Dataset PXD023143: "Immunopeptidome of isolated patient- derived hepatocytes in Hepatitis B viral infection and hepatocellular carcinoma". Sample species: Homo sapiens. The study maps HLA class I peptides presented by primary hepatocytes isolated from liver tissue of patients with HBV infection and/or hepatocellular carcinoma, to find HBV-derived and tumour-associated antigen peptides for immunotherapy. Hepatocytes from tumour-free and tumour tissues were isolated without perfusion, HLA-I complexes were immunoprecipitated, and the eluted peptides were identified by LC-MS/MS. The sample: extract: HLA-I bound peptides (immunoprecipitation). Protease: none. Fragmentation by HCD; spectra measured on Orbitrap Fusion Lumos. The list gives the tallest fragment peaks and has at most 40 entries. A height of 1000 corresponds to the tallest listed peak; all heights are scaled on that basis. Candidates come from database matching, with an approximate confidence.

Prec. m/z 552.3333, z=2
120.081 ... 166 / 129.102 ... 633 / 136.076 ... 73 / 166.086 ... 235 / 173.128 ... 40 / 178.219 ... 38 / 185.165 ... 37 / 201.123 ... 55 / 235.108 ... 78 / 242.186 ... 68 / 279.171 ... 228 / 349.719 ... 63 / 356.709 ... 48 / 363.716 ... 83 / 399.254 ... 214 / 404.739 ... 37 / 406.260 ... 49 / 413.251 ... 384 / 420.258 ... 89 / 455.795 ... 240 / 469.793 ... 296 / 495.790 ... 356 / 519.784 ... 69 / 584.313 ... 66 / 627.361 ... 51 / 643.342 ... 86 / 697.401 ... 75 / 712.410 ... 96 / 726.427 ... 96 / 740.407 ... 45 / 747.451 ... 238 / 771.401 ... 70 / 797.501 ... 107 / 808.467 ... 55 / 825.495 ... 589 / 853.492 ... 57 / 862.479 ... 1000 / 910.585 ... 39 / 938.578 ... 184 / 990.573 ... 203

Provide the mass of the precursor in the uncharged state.
1102.652 Da; that is (m/z − 1.00728) times 2.

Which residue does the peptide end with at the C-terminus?
That is phenylalanine (F).

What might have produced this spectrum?
#1 IKDNRVVLF [0.99]

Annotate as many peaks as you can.
120.081,Imm-F
166.086,y1
242.186,b2
279.171,y2
363.716,b6++
404.739,b7-NH3++
413.251,b7++
469.793,b8++
495.790,y8++
627.361,b5
726.427,b6
747.451,y6
797.501,a7
808.467,b7-NH3
825.495,b7
862.479,y7
910.585,a8
938.578,b8
990.573,y8

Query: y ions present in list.
y1, y2, y6, y7 and y8.